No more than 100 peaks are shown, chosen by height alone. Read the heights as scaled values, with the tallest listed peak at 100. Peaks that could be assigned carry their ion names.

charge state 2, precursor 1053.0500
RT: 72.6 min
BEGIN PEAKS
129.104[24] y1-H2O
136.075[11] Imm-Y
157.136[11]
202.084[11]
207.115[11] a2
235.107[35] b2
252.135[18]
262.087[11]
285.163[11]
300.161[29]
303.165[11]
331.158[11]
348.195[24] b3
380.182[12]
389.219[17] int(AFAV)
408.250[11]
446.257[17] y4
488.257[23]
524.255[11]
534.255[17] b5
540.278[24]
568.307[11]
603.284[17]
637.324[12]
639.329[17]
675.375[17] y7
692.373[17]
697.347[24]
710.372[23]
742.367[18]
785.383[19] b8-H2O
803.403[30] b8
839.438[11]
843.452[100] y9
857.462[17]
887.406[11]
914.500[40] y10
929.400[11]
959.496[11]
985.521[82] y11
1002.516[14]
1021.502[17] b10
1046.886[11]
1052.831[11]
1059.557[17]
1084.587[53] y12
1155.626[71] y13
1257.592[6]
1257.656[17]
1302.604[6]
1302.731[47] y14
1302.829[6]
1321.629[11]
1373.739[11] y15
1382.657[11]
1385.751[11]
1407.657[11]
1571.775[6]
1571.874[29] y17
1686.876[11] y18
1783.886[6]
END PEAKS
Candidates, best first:
* AYLADPTAFAVAAPAASAAVEK, probability 0.99
Calculated monoisotopic mass: 2104.0841 Da
Matched intensity: 56%
Bonds covered: 13 of 21
Observed mass: 2104.085 Da

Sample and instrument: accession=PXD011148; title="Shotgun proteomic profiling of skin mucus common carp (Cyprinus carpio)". Sample species: Cyprinus carpio. Sample details: material: skin mucus; treatment: Ichthyophthirius multifiliis exposure by cohabitation; time: 1 day post-exposure; group: exposed 1 day. Digestion enzyme: trypsin. MS instrument: TripleTOF 5600.